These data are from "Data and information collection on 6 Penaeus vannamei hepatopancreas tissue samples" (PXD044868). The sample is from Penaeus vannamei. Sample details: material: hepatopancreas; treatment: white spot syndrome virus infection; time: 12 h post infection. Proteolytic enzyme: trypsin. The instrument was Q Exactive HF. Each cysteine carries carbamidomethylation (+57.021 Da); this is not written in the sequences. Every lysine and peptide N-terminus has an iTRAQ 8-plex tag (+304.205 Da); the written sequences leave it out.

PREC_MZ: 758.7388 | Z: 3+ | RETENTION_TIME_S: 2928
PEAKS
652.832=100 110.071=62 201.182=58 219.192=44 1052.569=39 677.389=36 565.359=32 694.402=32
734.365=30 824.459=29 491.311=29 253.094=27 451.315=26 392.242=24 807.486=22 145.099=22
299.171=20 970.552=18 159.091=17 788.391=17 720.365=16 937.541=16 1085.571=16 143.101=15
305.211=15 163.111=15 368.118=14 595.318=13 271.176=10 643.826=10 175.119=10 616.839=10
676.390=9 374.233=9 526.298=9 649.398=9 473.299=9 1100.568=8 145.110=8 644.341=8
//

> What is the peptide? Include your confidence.
SVWFLDHDYLENK
Estimated confidence: almost certain, 99%

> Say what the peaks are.
451.315 -> y1 +K, 565.359 -> y2 +N, 694.402 -> y3 +E, 807.486 -> y4 +L, 970.552 -> y5 +Y, 1085.571 -> y6 +D, 392.242 -> b1 +S, 491.311 -> b2 +V, 677.389 -> b3 +W, 824.459 -> b4 +F, 937.541 -> b5 +L, 1052.569 -> b6 +D, 595.318 -> b7²⁺ +H, 652.832 -> b8²⁺ +D, 734.365 -> b9²⁺ +Y, 676.390 -> y3-H2O, 473.299 -> b2-H2O, 643.826 -> b8-H2O²⁺, 649.398 -> a3, 253.094 -> int. DH, 368.118 -> int. DHD, 110.071 -> immonium H, 159.091 -> immonium W, 305.211 -> cleaved tag

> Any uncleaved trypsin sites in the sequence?
Missed sites: 0.

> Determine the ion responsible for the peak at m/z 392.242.
Assignment for m/z 392.242: b1, i.e. the first residue (S), charge 1+.

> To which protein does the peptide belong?
26S proteasome non-ATPase regulatory subunit 7 (C7M84_022601, A0A423U670), residues 69 to 81.